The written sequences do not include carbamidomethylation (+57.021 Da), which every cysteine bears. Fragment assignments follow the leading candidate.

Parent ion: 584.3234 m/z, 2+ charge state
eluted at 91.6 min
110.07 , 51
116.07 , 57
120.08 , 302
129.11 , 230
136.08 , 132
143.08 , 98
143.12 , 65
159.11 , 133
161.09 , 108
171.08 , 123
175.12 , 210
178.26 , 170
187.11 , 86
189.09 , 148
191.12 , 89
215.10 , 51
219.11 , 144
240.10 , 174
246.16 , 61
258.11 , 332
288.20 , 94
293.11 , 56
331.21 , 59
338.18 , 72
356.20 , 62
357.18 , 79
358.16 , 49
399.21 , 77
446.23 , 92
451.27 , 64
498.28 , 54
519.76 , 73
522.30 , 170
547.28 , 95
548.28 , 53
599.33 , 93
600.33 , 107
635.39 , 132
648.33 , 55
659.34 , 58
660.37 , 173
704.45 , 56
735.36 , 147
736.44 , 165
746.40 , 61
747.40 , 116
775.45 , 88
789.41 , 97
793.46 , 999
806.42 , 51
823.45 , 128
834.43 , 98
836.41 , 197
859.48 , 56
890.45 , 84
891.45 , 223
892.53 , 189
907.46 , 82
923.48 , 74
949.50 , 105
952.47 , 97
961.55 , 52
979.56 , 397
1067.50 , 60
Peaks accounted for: 175.12 (y(1)+), 338.18 (y(2)+), 451.27 (y(3)+), 522.30 (y(4)+), 635.39 (y(5)+), 736.44 (y(6)+), 793.46 (y(7)+), 892.53 (y(8)+), 979.56 (y(9)+), 189.09 (b(2)+), 775.45 (y(7)-H2O+), 961.55 (y(9)-H2O+), 171.08 (b(2)-H2O+), 258.11 (b(3)-H2O+), 357.18 (b(4)-H2O+), 161.09 (a(2)+), 159.11 (SV-CO internal), 187.11 (SV internal), 136.08 (immonium Y)
Peptide candidates:
- STSVGTLAIYR, probability 99%
Modifications: none | Monoisotopic mass: 1166.6295 Da | Explained intensity: 45% | Backbone bonds with an ion: 9 of 10 | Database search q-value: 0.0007 | Protein's organism: Rhizobium etli

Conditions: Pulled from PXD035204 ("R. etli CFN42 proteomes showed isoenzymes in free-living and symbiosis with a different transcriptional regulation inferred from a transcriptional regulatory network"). The sample was sourced from Rhizobium etli CFN 42. The sample: strain: CFN42; material: free-living cells; setting: free-living culture; time: 6 h growth; medium: minimal medium with ammonium chloride and succinate. The enzyme used for digestion was trypsin. Tandem mass spectra were obtained on LTQ by means of HCD fragmentation.